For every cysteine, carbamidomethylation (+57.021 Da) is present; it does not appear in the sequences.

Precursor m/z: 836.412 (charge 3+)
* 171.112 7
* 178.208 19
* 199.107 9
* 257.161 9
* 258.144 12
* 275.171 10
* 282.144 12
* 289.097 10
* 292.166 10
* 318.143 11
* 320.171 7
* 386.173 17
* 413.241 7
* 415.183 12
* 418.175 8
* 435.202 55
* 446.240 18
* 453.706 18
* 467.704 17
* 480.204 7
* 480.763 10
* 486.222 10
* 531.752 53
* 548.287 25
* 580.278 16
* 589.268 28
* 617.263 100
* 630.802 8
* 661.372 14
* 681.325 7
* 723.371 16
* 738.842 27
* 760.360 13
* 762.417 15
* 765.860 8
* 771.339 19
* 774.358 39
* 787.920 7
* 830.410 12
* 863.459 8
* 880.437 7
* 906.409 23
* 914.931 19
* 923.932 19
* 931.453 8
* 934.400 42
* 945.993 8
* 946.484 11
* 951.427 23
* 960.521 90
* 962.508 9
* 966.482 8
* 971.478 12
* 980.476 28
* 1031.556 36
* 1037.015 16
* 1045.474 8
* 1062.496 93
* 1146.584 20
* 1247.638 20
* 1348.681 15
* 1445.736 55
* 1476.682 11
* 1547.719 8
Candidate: YRCHPGYKPTTDAPTTLICQK - confident
Theoretical neutral mass: 2506.2097 Da
Bond coverage: 16 of 20
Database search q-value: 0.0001
Observed mass: 2506.214 Da
Labelled peaks: internal PT-CO (171.112) | internal PT (199.107) | y2-H2O (257.161) | y2-NH3 (258.144) | y2 (275.171) | internal CQ (289.097) | internal YK (292.166) | internal PGY (318.143) | b2 (320.171) | b6^2 (386.173) | internal PTTL (413.241) | internal PTTD (415.183) | y3-NH3 (418.175) | y3 (435.202) | internal PGYK (446.240) | b7^2 (467.704) | b3 (480.204) | y8^2 (480.763) | internal PTTDA (486.222) | b8^2 (531.752) | y4 (548.287) | b9^2 (580.278) | a4 (589.268) | b4 (617.263) | b10^2 (630.802) | y5 (661.372) | b11^2 (681.325) | y13^2 (723.371) | b12^2 (738.842) | y6 (762.417) | b6 (771.339) | b13^2 (774.358) | parent-H2O^3 (830.410) | a7 (906.409) | b16-H2O^2 (914.931) | b16^2 (923.932) | b7 (934.400) | y17^2 (945.993) | y8 (960.521) | b17-H2O^2 (971.478) | b17^2 (980.476) | y9 (1031.556) | b18^2 (1037.015) | b8-NH3 (1045.474) | b8 (1062.496) | y10 (1146.584) | y11 (1247.638) | y12 (1348.681) | y13 (1445.736) | b12 (1476.682) | b13 (1547.719)

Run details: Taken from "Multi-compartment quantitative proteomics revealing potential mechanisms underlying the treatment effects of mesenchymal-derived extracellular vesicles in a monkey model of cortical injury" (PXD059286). The sample material stems from Macaca mulatta. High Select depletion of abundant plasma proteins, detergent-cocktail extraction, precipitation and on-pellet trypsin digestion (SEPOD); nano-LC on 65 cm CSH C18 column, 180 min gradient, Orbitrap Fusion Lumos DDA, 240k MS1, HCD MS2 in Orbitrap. The sample: material: depleted plasma; health: cortical injury of primary motor cortex; time: 14 days after injury (before second infusion). Enzyme used for proteolysis: trypsin. Peptides were fragmented with HCD and the spectra were recorded on Orbitrap Fusion Lumos.